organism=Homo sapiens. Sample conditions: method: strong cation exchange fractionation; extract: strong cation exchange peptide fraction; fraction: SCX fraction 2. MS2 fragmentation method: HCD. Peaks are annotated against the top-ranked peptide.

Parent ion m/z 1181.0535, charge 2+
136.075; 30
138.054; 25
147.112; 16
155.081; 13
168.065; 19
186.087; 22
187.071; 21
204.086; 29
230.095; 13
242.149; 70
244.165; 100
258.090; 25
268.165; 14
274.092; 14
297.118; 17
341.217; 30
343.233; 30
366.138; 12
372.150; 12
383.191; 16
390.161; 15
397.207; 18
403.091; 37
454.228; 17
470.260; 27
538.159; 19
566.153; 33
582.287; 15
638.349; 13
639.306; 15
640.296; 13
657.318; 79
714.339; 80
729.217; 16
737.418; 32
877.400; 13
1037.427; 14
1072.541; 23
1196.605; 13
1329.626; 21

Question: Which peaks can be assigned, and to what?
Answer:
390.161,y4
657.318,y7
714.339,y8
877.400,y9
1037.427,y10
242.149,b2
341.217,b3
470.260,b4
638.349,b6
737.418,b7
1196.605,b12
186.087,y2-18
187.071,y2-17
372.150,y4-18
639.306,y7-18
640.296,y7-17
155.081,int. GP
268.165,int. PAV
383.191,int. PAVD
397.207,int. VEPA
454.228,int. QVEP
582.287,int. PGIEGQ
136.075,imm(Y)

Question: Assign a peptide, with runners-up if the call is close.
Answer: LQVEPAVDTSGVQC(+57.02)YGPGIEGQG (99%)

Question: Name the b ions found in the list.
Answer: b2, b3, b4, b6, b7 and b12.

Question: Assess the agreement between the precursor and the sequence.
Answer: That is an error of -1.3 ppm, since the calculated m/z is 1181.0550.

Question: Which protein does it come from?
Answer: Filamin-A (FLNA, P21333), residues 1247 to 1269.